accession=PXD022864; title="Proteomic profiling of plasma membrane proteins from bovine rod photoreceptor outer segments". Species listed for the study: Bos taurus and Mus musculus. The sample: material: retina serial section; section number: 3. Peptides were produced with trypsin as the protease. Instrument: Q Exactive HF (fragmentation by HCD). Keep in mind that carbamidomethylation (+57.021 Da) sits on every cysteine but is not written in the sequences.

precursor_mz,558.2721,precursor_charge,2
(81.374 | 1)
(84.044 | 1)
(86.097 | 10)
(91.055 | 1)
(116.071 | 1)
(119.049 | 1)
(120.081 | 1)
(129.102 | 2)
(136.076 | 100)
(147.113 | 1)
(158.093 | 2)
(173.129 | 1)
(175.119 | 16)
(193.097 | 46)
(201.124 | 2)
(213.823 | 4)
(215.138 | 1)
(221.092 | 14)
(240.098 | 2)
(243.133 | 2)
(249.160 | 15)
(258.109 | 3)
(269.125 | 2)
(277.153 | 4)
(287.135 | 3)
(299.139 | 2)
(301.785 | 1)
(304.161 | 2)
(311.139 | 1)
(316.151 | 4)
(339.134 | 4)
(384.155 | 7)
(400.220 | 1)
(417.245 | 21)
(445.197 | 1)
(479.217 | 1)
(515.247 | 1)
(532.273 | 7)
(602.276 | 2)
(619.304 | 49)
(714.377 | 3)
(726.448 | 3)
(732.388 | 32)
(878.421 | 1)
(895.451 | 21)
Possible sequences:
#1 GYYLSDLER, 99%
Monoisotopic mass: 1114.5295 Da; Explained intensity: 92%; Backbone bonds with an ion: 7 of 8; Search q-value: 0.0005; Observed mass: 1114.530 Da; Stretches of unproven order: G1-Y2
Interpreted peaks:
mz,ion
84.044,imm E-H2O
86.097,imm L/I
136.076,imm Y
158.093,y1-NH3
173.129,internal-LS-CO
175.119,y1
193.097,a2
201.124,internal-LS
215.138,internal-LE-CO
221.092,b2
243.133,internal-LE
249.160,internal-YL-CO
277.153,internal-YL
287.135,y2-NH3
304.161,y2
316.151,internal-LSD
384.155,b3
400.220,y3-NH3
417.245,y3
479.217,internal-YLSD
515.247,y4-NH3
532.273,y4
602.276,y5-NH3
619.304,y5
714.377,y6-H2O
732.388,y6
878.421,y7-NH3
895.451,y7